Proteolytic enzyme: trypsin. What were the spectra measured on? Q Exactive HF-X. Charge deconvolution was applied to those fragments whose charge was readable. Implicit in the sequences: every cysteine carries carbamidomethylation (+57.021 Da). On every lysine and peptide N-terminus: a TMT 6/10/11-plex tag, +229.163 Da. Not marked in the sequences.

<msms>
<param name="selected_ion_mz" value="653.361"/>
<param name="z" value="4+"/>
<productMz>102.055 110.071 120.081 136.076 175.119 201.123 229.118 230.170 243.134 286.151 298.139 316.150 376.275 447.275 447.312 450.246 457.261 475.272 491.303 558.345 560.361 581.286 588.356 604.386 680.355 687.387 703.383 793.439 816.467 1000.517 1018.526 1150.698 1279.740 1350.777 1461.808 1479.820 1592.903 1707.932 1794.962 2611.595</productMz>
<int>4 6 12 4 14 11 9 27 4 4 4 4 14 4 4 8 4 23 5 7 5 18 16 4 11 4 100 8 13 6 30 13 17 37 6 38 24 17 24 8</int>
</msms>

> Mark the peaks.
175.119 [y1], 450.246 [y3], 581.286 [y4], 680.355 [y5], 793.439 [y6], 1150.698 [y7], 1279.740 [y8], 1350.777 [y9], 1479.820 [y10], 1592.903 [y11], 1707.932 [y12], 1794.962 [y13], 475.272 [b3], 588.356 [b4], 703.383 [b5], 816.467 [b6], 1018.526 [b8], 286.151 [y2-NH3], 1461.808 [y10-H2O], 457.261 [b3-H2O], 1000.517 [b8-H2O], 447.275 [a3], 560.361 [a4], 201.123 [LS internal], 229.118 [LD internal], 243.134 [LE internal], 298.139 [DLS-H2O internal], 316.150 [DLS internal], 558.345 [AEK internal], 687.387 [EAEK internal], 102.055 [immonium E], 120.081 [immonium F], 230.170 [whole tag]

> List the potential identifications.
{"GSTLDLSDLEAEKLVMFQR": 0.99}

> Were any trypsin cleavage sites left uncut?
1, C-terminal to K13.

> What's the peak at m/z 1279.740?
The peak at m/z 1279.740 is the ion y8, which here means the last 8 residues (EKLVMFQR), charge 1+.

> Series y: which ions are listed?
y1, y3, y4, y5, y6, y7, y8, y9, y10, y11, y12 and y13.

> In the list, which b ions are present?
b3, b4, b5, b6 and b8.